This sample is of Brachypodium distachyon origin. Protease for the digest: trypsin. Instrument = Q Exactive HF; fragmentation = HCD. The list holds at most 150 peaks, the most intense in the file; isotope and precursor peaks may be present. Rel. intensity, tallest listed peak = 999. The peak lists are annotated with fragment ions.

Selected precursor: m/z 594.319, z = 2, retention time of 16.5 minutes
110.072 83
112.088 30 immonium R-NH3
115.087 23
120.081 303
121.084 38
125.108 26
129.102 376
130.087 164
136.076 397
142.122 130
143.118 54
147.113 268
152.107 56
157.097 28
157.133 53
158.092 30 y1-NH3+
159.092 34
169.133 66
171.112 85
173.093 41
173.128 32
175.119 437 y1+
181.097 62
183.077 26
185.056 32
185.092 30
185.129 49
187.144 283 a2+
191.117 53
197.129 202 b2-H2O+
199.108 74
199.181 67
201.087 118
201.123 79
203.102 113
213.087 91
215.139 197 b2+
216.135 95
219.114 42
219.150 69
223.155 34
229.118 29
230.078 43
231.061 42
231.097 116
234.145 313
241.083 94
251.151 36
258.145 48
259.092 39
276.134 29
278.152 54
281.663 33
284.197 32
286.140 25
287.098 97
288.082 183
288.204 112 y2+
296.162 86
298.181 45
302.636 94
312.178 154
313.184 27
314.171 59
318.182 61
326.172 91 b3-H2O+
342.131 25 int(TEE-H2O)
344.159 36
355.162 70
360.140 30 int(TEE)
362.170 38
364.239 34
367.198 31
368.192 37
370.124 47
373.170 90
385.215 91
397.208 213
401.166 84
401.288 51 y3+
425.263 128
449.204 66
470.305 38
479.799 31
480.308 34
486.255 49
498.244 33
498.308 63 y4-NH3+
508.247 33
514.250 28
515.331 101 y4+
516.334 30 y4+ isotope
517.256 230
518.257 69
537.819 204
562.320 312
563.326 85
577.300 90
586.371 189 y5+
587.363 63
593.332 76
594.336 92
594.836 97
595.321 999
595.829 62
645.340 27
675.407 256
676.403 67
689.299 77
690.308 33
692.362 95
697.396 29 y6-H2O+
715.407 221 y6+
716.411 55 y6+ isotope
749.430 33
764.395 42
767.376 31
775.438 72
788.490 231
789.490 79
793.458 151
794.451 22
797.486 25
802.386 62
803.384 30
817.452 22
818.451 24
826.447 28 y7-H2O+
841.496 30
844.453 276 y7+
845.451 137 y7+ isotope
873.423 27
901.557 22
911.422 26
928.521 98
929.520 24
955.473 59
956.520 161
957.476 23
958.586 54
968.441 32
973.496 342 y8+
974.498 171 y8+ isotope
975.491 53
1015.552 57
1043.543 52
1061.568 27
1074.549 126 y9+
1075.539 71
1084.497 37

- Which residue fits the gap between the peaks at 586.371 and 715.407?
  The step is 129.036; glutamate (E) has residue mass 129.043 and matches it.

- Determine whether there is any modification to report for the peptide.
  None to report.

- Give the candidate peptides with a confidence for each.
  LTEEEANLLR (near certain, 99%)

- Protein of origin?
  Acyl-coenzyme A oxidase (LOC100824216, I1H236), residues 86 to 95.

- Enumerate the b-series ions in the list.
  b2.